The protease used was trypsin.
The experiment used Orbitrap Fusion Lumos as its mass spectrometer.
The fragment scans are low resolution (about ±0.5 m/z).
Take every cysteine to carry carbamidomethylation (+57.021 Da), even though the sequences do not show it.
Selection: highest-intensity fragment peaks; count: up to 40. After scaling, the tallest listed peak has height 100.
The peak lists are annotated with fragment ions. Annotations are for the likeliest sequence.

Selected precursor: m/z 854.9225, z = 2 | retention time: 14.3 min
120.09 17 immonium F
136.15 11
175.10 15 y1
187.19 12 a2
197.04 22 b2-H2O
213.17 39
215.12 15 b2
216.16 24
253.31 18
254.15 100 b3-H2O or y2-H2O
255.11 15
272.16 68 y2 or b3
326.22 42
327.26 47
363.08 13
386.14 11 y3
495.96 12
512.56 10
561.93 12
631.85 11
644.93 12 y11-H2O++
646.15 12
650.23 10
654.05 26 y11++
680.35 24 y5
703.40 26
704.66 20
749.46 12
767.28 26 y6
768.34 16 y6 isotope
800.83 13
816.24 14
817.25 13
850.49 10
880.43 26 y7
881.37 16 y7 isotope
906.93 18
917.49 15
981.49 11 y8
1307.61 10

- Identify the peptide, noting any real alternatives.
  LTGMPDLTLSFM[Oxidation]NPR (prob. 98%)

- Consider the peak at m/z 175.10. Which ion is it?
  The ion at m/z 175.10 is y1, corresponding to the last residue (R), charge 1+.

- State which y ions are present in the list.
  y1, y3, y5, y6, y7, y8 and y11.

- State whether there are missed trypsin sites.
  Missed sites: 0.